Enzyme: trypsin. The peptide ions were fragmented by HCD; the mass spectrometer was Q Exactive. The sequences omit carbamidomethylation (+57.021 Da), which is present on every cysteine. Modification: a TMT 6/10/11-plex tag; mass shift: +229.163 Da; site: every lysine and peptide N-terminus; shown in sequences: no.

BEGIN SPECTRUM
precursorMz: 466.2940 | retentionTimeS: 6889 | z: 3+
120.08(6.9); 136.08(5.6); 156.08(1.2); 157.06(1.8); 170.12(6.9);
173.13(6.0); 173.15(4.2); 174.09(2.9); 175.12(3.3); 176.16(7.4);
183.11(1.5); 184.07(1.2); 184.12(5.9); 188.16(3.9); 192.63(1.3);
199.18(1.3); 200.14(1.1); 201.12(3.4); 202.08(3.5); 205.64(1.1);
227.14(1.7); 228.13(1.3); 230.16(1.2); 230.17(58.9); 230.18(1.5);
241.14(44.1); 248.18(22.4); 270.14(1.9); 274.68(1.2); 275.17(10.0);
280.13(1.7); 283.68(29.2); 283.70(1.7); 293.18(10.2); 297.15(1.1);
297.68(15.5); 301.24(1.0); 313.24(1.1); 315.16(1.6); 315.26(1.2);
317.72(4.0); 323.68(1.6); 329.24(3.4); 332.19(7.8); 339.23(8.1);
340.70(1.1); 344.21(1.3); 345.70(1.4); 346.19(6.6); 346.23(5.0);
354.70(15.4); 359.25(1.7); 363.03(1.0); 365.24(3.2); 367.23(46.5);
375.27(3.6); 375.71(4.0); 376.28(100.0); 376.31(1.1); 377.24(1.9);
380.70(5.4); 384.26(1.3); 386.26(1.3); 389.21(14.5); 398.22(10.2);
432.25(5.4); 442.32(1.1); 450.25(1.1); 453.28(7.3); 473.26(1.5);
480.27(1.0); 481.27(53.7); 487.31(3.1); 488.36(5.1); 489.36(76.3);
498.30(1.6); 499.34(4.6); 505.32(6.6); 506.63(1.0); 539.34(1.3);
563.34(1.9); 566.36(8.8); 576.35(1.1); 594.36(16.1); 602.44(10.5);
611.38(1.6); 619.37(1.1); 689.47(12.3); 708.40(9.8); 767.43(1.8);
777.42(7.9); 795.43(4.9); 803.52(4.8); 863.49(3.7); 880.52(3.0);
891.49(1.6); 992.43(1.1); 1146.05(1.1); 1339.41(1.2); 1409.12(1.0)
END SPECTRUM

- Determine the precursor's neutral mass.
  Computed: 1395.860 Da. Method: (m/z − 1.00728) × 3.

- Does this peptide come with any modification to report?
  No, there is none to report.

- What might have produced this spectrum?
  HNLNSLIK [very high, 99%]

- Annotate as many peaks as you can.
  [(173.13, "int(SL-CO)"), (174.09, "int(NS-CO)"), (183.11, "int(SL-H2O)"), (184.07, "int(NS-H2O)"), (184.12, "b1++"), (200.14, "int(NL-CO)"), (201.12, "int(SL)"), (202.08, "int(NS)"), (228.13, "int(NL)"), (230.17, "whole tag"), (241.14, "b2++"), (297.15, "int(LNS-H2O)"), (297.68, "b3++"), (315.16, "int(LNS)"), (339.23, "a1"), (345.70, "b4-H2O++"), (346.19, "b4-NH3++"), (354.70, "b4++"), (359.25, "y1-NH3"), (367.23, "b1"), (376.28, "y1"), (389.21, "b5-H2O++"), (398.22, "b5++"), (453.28, "a2"), (481.27, "b2"), (489.36, "y2"), (566.36, "a3"), (594.36, "b3"), (602.44, "y3"), (689.47, "y4"), (708.40, "b4"), (767.43, "a5"), (777.42, "b5-H2O"), (795.43, "b5"), (803.52, "y5"), (891.49, "b6-NH3")]

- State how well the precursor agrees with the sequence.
  m/z calculated: 466.2941. Resulting error: -0.1 ppm.

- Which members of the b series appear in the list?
  b1, b2, b3, b4 and b5.

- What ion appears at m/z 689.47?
  You are looking at y4 at m/z 689.47, which corresponds to the last 4 residues (SLIK), charge 1+.